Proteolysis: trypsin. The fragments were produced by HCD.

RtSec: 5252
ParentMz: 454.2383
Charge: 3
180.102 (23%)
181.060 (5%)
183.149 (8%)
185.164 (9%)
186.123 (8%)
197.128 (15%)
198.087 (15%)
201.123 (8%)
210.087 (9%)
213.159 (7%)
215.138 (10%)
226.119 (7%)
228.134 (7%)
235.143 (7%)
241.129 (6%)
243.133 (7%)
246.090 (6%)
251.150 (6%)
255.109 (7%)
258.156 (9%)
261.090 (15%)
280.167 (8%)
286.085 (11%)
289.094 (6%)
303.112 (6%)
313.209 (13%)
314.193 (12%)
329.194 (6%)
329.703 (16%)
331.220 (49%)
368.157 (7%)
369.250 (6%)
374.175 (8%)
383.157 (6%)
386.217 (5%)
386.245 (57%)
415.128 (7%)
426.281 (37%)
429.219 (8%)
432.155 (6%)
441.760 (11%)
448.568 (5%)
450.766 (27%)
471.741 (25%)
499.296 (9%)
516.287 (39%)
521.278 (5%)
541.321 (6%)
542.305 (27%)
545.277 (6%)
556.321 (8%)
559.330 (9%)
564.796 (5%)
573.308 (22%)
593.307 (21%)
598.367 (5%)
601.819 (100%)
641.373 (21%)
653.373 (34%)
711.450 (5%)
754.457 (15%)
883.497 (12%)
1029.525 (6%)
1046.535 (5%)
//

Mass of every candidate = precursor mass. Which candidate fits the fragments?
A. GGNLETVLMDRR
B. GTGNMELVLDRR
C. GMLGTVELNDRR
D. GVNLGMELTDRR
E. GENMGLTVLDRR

Option B: GTGNMELVLDRR. Matches among the b and y ions: 1 for A, 9 for B, 1 for C, 1 for D and 5 for E.

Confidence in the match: 0.99
Peak annotations:
internal LV-28 185.164
b(3)-18 198.087
internal LV 213.159
internal EL-28 215.138
internal EL 243.133
internal NM 246.090
internal ME 261.090
y(4)^2 280.167
internal GNM 303.112
y(2)-18 313.209
y(2)-17 314.193
y(5)^2 329.703
y(2) 331.220
internal MEL 374.175
y(6)^2 386.245
y(3)-17 429.219
internal GNME 432.155
y(7)-18^2 441.760
y(7)^2 450.766
y(8)^2 516.287
y(4)-18 541.321
y(4)-17 542.305
y(4) 559.330
y(9)-17^2 564.796
y(9)^2 573.308
y(10)-17^2 593.307
y(10)^2 601.819
y(5)-17 641.373
y(6)-17 754.457
y(7)-17 883.497